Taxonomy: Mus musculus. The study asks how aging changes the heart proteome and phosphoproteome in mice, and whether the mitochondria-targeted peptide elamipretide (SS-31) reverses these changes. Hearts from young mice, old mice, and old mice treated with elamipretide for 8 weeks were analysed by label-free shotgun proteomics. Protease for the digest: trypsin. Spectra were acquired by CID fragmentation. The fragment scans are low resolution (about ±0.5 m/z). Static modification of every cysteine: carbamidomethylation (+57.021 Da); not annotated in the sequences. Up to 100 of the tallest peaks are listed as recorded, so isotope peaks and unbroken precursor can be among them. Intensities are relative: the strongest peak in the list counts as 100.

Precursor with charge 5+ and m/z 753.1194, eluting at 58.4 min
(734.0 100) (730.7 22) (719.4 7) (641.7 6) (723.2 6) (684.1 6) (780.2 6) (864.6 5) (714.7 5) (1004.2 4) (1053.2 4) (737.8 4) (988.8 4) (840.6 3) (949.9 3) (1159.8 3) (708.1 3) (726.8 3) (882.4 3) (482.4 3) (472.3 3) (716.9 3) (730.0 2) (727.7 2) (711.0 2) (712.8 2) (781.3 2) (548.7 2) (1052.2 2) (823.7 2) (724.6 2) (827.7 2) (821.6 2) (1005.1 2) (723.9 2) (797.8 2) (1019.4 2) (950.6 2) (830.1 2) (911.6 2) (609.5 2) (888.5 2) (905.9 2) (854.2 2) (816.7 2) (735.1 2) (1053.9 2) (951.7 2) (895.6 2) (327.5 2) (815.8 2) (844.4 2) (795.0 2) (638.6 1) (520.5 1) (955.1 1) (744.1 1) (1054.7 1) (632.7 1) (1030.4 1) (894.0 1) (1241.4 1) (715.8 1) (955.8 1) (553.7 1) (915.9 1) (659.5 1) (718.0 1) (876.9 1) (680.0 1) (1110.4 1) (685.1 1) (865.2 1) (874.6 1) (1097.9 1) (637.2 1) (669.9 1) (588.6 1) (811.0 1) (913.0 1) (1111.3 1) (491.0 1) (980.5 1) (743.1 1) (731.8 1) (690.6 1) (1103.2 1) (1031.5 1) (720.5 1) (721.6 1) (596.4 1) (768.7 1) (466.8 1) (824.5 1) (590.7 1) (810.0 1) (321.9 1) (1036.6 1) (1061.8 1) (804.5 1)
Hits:
1. IGHHS(+79.97)TSDDSSAYRS(+79.97)VDEVNYWDKQDHPISR (prob. 0.20)
2. IGHHSTS(+79.97)DDSSAYRS(+79.97)VDEVNYWDKQDHPISR (prob. 0.15)
3. IGHHSTSDDS(+79.97)SAYRS(+79.97)VDEVNYWDKQDHPISR (prob. 0.10)
4. IGHHSTSDDSS(+79.97)AYRS(+79.97)VDEVNYWDKQDHPISR (prob. 0.10)
Localization is not certain.
Fragment assignments (best match): 472.3 y4; 724.6 y6; 734.0 parent-98(5+); 1004.2 b18-98(2+)